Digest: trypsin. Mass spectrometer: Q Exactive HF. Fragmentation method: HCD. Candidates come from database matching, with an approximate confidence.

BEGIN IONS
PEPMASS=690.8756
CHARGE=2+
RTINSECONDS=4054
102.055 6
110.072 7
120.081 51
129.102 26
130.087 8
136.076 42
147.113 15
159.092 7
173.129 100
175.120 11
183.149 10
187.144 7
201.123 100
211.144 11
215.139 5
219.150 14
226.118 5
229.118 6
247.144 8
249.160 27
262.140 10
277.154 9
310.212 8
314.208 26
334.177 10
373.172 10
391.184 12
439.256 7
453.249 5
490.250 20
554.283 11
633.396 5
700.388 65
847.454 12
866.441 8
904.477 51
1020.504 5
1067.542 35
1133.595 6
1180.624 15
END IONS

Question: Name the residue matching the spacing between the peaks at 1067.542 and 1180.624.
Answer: The peaks are 113.082 apart, matching leucine or isoleucine (L/I) with residue mass 113.084.

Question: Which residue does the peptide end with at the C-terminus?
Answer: It is lysine (K).

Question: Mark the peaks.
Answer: 147.113 [y1+] | 262.140 [y2+] | 391.184 [y3+] | 490.250 [y4+] | 700.388 [y6+] | 847.454 [y7+] | 904.477 [y8+] | 1067.542 [y9+] | 1180.624 [y10+] | 201.123 [b2+] | 314.208 [b3+] | 129.102 [y1-H2O+] | 130.087 [y1-NH3+] | 373.172 [y3-H2O+] | 173.129 [a2+] | 183.149 [int PI-CO] | 211.144 [int PI] | 229.118 [int VE] | 249.160 [int LY-CO] | 277.154 [int LY] | 310.212 [int PIV] | 334.177 [int LYG] | 439.256 [int PIVE] | 554.283 [int PIVED] | 102.055 [immonium E] | 120.081 [immonium F] | 136.076 [immonium Y]

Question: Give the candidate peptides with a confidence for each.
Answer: {"SILYGFPIVEDK": "99%"}

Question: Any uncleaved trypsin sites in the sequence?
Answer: There are none.

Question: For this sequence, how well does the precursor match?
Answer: Using the theoretical m/z of 690.8741, one obtains an error of +2.2 ppm.

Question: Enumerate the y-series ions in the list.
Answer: y1, y2, y3, y4, y6, y7, y8, y9 and y10.

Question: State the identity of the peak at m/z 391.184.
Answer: Identity of m/z 391.184: y3+ - the last 3 residues (EDK), charge 1+.